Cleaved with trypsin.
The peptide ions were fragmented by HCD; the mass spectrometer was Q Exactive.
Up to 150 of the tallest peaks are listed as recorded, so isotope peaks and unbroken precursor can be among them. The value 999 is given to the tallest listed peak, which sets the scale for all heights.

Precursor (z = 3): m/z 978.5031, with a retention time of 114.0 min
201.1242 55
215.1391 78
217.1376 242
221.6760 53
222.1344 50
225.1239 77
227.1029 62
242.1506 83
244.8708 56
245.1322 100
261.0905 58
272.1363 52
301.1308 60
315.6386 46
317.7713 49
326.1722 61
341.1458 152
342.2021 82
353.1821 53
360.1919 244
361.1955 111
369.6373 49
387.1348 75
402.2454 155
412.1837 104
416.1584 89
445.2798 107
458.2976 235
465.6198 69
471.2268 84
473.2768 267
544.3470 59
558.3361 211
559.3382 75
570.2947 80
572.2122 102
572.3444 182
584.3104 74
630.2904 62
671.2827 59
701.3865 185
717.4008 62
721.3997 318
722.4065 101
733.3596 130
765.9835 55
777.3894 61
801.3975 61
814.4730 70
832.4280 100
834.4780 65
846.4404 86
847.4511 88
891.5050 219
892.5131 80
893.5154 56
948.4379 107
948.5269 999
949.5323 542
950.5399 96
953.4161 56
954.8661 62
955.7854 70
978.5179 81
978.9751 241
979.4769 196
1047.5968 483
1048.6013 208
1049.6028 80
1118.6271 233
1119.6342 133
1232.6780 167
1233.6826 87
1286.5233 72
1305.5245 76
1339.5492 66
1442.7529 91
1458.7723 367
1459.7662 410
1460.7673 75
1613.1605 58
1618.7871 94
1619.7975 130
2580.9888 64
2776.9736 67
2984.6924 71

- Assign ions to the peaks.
  948.5269 [y9], 949.5323 [y9 13C], 1047.5968 [y10], 1459.7662 [y14 13C], 1458.7723 [y14], 721.3997 [y6], 473.2768 [internal PVYL], 360.1919 [internal PVY], 217.1376 [a2], 1118.6271 [y11], 891.5050 [y8], 558.3361 [y5], 1048.6013 [y10 13C], 701.3865 [internal PVYLVE], 572.3444 [internal PVYLV], 1232.6780 [y12], 402.2454 [y3], 341.1458 [internal PEN], 1119.6342 [y11 13C], 733.3596 [b6], 1619.7975 [y15 13C], 361.1955 [internal PVY 13C], 412.1837 [internal PENA], 722.4065 [y6 13C], 245.1322 [b2], 950.5399 [y9 13C2], 1618.7871 [y15], 847.4511 [b7 13C], 1233.6826 [y12 13C], 846.4404 [b7], 471.2268 [b4], 242.1506 [internal IQ], 342.2021 [internal LVE], 1049.6028 [y10 13C2], 892.5131 [y8 13C], 570.2947 [b5], 559.3382 [y5 13C], 1460.7673 [y14 13C2], 387.1348 [internal C[+57.0215]PE], 834.4780 [y7], 227.1029 [internal EP], 801.3975 [y15-NH3^2], 326.1722 [internal EPV], 261.0905 [internal ME], 893.5154 [y8 13C2], 272.1363 [y2-NH3]

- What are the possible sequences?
  LMEPVYLVEIQC[+57.0215]PENAVGGIYGVLNR - 99%

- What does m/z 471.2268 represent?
  m/z 471.2268 is due to b4, that is, the first 4 residues (LMEP), charge 1+.

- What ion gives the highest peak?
  That's y9 at m/z 948.5269, in other words the last 9 residues (GGIYGVLNR), charge 1+.